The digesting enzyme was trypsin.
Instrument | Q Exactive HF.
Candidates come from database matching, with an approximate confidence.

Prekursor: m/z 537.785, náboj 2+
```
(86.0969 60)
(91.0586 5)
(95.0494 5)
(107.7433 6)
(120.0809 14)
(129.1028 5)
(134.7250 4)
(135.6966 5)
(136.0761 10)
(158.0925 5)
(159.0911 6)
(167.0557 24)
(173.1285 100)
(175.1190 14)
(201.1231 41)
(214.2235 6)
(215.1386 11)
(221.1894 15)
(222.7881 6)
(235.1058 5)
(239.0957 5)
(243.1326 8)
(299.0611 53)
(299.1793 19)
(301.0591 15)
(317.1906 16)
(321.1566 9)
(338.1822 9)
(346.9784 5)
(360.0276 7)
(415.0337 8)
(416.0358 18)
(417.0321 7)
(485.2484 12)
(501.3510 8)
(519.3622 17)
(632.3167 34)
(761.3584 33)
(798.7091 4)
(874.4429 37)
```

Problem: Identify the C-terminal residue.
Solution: Arginine, symbol R.

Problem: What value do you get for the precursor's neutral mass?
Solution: In daltons, 1073.555, from (m/z − 1.00728) × 2.

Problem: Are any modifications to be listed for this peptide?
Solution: No, none to report.

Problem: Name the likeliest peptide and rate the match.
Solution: {"SLLEFFYR": 0.99}

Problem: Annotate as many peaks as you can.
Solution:
| m/z | ion |
|---|---|
| 175.1190 | y1 +R |
| 338.1822 | y2 +Y |
| 485.2484 | y3 +F |
| 632.3167 | y4 +F |
| 761.3584 | y5 +E |
| 874.4429 | y6 +L |
| 201.1231 | b2 +SL |
| 158.0925 | y1-NH3 |
| 321.1566 | y2-NH3 |
| 173.1285 | a2 |
| 215.1386 | int LE-CO |
| 243.1326 | int LE |
| 86.0969 | Imm-L/I |
| 120.0809 | Imm-F |
| 136.0761 | Imm-Y |

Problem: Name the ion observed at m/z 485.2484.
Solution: The signal at m/z 485.2484 corresponds to y3, namely the last 3 residues (FYR), charge 1+.

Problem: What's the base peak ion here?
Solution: The ion a2 accounts for m/z 173.1285: the first 2 residues (SL), charge 1+, minus CO.

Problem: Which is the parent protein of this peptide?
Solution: peptide-methionine (S)-S-oxide reductase (ASPBRDRAFT_195463, A0A1L9UMH0), residues 80 to 87.